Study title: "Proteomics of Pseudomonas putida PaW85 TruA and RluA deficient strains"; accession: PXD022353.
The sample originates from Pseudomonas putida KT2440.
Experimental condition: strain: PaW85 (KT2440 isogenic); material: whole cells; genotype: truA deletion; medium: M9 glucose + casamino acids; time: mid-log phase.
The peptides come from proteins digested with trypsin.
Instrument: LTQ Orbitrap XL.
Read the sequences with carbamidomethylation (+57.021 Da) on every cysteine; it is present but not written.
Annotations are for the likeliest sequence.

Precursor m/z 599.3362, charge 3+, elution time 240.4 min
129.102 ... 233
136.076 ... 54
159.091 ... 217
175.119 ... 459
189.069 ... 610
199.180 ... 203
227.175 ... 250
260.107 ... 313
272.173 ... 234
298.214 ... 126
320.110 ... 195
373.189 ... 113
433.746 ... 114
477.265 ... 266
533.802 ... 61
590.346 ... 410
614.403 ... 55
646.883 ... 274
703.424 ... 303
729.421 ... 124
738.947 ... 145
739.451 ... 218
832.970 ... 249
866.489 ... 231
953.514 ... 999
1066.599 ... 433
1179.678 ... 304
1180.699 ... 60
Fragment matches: y(1)+ +R (175.119) | y(5)+ (614.403) | y(6)+ +D (729.421) | y(7)+ +H (866.489) | y(7)++ (433.746) | y(8)+ +S (953.514) | y(8)++ (477.265) | y(9)+ +I (1066.599) | y(9)++ (533.802) | y(10)+ +L (1179.678) | y(10)++ (590.346) | y(11)++ +L (646.883) | y(12)++ +L (703.424) | y(13)++ +A (738.947) | y(15)++ +GM (832.970) | b(2)+ +MG (189.069) | b(3)+ +M (320.110) | internal LL-CO (199.180) | internal LL (227.175) | internal GMA (260.107) | internal ALL (298.214) | internal GMAL (373.189) | y(13)++ isotope (739.451)
Possible sequences:
1. MGMALLLISHDLNLVR	confident, 99%
Modified residues: none
Molecular formula: C79H138N22O21S2
Calculated monoisotopic mass: 1794.9848 Da
Intensity explained: 89%
Protein match: ABC-type dipeptide transporter (yejF, Q88FE7)
Taxon: Pseudomonas putida
Precursor neutral mass: 1794.987 Da